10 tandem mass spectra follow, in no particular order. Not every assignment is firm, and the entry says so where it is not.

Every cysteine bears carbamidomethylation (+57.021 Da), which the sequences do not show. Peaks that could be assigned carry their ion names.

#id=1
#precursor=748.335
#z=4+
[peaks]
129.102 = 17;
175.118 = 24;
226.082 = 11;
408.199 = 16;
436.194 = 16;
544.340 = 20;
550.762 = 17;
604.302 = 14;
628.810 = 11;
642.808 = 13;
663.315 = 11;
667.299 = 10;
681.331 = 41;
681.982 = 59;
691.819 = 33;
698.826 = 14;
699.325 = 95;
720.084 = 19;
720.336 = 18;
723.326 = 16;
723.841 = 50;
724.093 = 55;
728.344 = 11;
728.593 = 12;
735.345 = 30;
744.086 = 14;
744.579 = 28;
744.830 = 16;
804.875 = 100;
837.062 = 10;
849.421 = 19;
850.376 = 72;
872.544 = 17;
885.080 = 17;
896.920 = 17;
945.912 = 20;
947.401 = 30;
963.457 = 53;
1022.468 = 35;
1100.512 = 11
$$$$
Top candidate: no reliable match

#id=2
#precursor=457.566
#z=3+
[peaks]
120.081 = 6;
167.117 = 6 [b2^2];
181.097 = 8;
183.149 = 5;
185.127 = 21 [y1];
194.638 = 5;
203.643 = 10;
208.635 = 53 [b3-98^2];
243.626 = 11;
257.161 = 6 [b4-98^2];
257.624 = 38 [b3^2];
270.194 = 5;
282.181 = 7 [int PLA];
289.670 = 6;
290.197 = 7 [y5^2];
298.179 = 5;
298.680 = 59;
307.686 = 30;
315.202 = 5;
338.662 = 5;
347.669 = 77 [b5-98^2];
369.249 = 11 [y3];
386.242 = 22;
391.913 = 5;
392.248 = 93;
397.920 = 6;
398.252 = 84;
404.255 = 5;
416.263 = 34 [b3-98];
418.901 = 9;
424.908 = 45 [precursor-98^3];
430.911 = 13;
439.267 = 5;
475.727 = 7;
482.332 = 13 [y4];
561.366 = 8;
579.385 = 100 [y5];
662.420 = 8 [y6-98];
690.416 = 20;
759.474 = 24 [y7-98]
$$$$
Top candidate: R[Label:13C(6)15N(4)]R[Label:13C(6)15N(4)]T[Phospho]PT[Phospho]PLALR[Label:13C(6)15N(4)]
Chance of being right: 0.99

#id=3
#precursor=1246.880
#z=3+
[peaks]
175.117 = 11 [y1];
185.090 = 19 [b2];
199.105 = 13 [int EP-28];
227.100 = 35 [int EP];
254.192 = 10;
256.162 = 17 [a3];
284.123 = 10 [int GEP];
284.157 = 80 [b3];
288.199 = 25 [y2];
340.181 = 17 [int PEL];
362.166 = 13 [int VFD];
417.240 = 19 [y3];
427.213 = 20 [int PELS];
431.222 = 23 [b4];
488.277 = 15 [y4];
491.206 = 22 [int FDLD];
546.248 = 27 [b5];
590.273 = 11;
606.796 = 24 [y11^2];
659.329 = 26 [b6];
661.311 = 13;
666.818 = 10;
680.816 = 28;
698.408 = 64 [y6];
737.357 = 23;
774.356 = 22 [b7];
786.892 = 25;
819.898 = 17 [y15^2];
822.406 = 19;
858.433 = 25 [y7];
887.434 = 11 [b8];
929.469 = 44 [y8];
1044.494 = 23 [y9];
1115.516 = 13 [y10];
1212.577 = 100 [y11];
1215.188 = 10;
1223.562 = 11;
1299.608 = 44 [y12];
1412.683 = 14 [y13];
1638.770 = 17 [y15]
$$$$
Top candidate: [Acetyl]-AAVFDLDLETEEGS[Phospho]EGEGEPELSPADACPLAELR
Chance of being right: 0.55
Lower-ranked matches: [Acetyl]-AAVFDLDLET[Phospho]EEGSEGEGEPELSPADACPLAELR [0.40]

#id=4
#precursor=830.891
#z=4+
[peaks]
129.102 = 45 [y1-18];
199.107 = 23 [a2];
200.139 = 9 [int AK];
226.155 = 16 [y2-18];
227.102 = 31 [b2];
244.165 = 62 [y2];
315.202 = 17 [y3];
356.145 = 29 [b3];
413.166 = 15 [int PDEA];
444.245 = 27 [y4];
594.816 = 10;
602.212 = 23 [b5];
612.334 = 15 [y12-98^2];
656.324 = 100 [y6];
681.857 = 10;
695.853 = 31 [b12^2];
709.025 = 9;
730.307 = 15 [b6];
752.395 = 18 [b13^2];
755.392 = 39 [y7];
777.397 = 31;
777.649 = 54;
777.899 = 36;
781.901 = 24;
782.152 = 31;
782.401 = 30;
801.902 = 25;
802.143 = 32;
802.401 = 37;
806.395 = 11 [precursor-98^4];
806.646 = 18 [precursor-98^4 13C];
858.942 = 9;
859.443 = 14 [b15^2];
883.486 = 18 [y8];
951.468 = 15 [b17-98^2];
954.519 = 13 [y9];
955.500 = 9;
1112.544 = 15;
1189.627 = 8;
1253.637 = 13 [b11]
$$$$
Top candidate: PEEMDKPLISLHLVDS[Phospho]DSS[Phospho]LAKVPDEAPK
Chance of being right: 0.50
Lower-ranked matches: PEEMDKPLISLHLVDS[Phospho]DS[Phospho]SLAKVPDEAPK [0.45]

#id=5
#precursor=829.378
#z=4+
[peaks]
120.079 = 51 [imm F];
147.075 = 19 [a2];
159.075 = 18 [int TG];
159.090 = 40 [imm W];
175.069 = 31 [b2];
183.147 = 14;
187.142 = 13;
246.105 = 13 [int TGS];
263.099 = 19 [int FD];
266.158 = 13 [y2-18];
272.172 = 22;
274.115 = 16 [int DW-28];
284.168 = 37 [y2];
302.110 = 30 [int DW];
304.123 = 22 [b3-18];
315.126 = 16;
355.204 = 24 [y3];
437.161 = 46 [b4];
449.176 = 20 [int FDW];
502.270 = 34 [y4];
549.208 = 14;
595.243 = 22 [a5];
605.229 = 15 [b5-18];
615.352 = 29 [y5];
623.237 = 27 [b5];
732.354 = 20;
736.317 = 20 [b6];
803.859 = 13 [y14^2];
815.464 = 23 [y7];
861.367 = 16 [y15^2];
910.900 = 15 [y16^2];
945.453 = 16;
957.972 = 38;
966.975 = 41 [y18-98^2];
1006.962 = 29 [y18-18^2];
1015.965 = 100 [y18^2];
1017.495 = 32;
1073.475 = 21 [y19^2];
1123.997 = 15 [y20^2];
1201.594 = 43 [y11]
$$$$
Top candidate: SSFDWLTGSSTDPLVDHTS[Phospho]PSSDSLLFAHK
Chance of being right: 0.95
Lower-ranked matches: SSFDWLTGSSTDPLVDHT[Phospho]SPSSDSLLFAHK [0.05]

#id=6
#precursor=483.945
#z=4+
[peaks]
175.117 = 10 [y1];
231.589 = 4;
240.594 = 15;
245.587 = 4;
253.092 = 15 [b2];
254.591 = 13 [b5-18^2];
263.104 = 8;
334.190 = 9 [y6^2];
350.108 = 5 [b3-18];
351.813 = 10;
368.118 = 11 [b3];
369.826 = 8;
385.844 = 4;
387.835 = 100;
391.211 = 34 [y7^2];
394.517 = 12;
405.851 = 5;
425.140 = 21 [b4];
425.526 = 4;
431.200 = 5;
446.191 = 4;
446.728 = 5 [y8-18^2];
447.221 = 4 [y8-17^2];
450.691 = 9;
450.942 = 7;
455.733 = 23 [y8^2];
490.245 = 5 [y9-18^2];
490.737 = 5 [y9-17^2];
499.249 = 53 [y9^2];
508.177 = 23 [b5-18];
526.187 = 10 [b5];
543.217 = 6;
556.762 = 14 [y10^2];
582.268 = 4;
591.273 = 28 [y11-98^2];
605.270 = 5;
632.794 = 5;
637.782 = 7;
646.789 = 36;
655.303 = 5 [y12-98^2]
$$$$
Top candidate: HDDGTQS[Phospho]DSENAGAHRR
Chance of being right: 0.95

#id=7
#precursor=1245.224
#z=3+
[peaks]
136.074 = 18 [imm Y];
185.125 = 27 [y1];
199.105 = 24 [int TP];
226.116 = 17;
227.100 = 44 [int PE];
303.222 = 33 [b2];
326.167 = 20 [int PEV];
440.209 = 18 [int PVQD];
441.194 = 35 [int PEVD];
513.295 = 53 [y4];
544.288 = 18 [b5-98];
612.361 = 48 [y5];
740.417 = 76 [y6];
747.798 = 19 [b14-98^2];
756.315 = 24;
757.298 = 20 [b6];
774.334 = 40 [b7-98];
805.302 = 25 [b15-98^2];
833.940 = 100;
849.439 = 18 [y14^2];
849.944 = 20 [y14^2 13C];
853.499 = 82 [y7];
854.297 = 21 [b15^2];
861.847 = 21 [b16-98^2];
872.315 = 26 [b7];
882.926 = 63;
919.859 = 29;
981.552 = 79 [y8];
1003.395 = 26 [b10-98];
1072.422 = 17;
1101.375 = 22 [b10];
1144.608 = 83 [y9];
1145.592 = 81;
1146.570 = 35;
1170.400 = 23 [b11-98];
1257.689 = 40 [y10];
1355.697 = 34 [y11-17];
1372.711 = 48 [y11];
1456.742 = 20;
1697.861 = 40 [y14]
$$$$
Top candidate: R[Label:13C(6)15N(4)]K[Label:13C(6)15N(2)]GS[Phospho]DDDGGDS[Phospho]PVQDIDTPEVDLYQLQVNTLR[Label:13C(6)15N(4)]
Chance of being right: 0.99

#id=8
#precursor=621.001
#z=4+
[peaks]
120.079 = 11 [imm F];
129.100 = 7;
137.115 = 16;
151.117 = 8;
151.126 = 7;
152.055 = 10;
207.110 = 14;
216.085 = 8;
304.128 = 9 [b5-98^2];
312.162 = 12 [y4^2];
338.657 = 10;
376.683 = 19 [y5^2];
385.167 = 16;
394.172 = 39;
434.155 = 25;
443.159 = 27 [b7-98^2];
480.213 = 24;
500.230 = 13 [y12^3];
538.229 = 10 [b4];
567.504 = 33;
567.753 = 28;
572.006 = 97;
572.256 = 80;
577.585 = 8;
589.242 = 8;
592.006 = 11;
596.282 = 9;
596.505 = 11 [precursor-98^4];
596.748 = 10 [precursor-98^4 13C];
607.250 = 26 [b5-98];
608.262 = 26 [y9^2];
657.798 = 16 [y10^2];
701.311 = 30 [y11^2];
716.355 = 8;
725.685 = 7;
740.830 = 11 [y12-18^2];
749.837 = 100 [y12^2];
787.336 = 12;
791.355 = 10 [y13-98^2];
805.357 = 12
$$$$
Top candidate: ERDHS[Phospho]PT[Phospho]PSVFNSDEERYR
Chance of being right: 0.95

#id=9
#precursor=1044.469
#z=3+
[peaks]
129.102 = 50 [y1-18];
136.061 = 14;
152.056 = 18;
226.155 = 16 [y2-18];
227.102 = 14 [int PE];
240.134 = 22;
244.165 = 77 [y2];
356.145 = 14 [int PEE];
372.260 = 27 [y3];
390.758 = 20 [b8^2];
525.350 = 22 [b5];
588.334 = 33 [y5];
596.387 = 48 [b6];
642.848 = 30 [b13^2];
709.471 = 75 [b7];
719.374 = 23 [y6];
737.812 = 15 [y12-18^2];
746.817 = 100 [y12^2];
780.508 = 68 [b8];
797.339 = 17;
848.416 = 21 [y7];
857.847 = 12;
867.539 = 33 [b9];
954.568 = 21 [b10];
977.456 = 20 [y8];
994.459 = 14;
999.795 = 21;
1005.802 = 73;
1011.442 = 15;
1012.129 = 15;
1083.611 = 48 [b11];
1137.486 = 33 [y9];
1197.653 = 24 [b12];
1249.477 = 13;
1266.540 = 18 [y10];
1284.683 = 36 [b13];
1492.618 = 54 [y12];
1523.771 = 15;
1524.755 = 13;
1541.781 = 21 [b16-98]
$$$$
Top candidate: RLAALALASSENSSST[Phospho]PEECEEMSEKPK
Chance of being right: 0.50
Lower-ranked matches: RLAALALASSENSSS[Phospho]TPEECEEMSEKPK [0.35]; RLAALALASSENSS[Phospho]STPEECEEMSEKPK [0.15]

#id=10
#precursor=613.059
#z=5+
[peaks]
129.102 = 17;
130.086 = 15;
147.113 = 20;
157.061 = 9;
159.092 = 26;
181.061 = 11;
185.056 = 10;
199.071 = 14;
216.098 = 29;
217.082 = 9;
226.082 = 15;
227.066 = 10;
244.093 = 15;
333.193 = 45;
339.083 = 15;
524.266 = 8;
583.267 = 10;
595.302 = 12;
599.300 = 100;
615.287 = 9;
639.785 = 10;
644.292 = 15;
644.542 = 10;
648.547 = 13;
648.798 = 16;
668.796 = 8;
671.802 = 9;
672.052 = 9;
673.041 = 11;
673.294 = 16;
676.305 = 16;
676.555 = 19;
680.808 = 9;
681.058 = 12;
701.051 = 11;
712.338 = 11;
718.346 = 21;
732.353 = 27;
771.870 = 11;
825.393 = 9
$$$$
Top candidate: not identified

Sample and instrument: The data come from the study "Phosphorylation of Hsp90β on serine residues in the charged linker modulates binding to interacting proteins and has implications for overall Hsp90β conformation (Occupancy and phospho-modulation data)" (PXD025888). Species: Homo sapiens. The instrument in this experiment was Orbitrap Fusion.